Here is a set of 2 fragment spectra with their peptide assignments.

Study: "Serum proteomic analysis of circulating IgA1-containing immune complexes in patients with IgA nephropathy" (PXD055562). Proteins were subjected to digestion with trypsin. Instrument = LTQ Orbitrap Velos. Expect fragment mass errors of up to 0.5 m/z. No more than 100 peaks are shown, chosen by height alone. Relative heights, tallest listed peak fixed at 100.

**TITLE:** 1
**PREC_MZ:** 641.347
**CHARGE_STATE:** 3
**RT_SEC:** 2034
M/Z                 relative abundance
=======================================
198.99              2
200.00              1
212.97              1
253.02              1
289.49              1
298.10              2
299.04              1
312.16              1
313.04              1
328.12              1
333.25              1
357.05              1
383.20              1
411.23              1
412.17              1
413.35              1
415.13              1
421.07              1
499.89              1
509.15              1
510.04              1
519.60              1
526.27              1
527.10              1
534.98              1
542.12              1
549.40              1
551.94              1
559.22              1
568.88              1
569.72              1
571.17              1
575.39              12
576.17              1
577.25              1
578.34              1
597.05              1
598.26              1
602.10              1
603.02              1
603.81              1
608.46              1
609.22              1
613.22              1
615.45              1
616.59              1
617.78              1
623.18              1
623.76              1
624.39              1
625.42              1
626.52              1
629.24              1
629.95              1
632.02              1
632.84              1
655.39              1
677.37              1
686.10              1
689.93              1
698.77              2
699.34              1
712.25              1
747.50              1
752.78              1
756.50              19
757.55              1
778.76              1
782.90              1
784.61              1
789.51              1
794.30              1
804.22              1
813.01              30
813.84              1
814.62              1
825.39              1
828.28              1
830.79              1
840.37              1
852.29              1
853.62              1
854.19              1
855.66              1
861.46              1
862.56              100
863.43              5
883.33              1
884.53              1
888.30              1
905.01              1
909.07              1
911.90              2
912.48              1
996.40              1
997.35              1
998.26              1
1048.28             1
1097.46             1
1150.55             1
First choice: VVVLDENDNVLHSELVK (90%)
What each peak is:
298.10  b3
575.39  y5 or y15+++
698.77  y12++
756.50  y13++
813.01  y14++
862.56  y15++

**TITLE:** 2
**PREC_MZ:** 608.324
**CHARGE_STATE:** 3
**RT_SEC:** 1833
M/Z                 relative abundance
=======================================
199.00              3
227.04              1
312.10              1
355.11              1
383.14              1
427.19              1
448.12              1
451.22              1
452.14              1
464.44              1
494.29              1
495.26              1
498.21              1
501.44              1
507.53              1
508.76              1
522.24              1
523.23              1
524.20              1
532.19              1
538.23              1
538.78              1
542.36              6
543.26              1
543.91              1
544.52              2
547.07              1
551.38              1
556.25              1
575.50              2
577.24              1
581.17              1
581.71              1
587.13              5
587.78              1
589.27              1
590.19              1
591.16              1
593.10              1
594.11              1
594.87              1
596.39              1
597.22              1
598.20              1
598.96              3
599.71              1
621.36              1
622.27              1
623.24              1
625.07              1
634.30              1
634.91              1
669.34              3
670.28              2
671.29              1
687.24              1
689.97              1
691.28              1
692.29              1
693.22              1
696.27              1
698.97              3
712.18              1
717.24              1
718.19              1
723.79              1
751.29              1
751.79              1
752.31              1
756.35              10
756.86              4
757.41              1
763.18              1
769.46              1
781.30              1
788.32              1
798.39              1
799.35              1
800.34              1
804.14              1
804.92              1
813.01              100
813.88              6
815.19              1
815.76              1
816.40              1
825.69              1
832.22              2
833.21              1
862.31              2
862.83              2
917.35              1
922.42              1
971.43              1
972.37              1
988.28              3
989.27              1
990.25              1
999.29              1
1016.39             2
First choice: VVLDENDNVLHSELVK (90%)
What each peak is:
199.00  b2
542.36  y14+++
698.97  y12++
756.35  y13++
813.01  y14++
862.31  y15++